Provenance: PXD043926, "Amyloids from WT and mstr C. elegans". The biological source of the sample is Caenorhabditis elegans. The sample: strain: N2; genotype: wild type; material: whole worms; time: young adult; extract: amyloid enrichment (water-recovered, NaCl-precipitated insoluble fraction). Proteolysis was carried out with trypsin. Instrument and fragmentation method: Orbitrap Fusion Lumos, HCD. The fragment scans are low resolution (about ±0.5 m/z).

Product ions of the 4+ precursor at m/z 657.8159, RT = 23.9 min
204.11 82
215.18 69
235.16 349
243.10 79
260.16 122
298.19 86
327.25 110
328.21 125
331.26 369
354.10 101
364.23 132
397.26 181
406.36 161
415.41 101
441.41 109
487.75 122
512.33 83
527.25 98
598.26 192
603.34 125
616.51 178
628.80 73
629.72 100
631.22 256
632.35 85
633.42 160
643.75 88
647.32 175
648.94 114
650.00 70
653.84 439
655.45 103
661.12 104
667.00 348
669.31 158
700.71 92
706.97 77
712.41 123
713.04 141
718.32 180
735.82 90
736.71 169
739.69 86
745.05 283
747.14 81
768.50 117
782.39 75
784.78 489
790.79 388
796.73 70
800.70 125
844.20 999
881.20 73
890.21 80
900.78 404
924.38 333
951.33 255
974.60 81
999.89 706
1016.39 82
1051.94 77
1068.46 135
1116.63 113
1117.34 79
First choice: VC(cam)HPHPTLSEAFREANLAAYC(cam)GK
Assignment confidence: 99%
Modifications: carbamidomethylation on C2 and carbamidomethylation on C21; Chemical formula: C114H174N34O34S2; Theoretical neutral mass: 2627.2373 Da; Precursor mass error: -1.1 ppm; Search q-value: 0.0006; Protein match: Dihydrolipoyl dehydrogenase, mitochondrial (dld-1, O17953); Protein's organism: Caenorhabditis elegans; Precursor neutral mass: 2627.234 Da
Labelled peaks:
| m/z | ion |
|---|---|
| 204.11 | y2 |
| 243.10 | b2-NH3 |
| 260.16 | b2 |
| 364.23 | y3 |
| 397.26 | b3 |
| 415.41 | b7++ |
| 527.25 | y4 |
| 598.26 | y5 |
| 603.34 | a5 |
| 616.51 | b16+++ |
| 631.22 | b5 |
| 632.35 | b5 isotope |
| 667.00 | y18+++ |
| 669.31 | y6 |
| 700.71 | y12++ |
| 735.82 | y13++ |
| 745.05 | y20+++ |
| 782.39 | y7 |
| 790.79 | y21+++ |
| 800.70 | y14++ |
| 844.20 | y15++ |
| 900.78 | y16++ |
| 924.38 | b16++ or b8-H2O |
| 951.33 | y17++ |
| 999.89 | y18++ |
| 1016.39 | b18++ |
| 1051.94 | b19++ |
| 1068.46 | y19++ |
| 1116.63 | y20++ |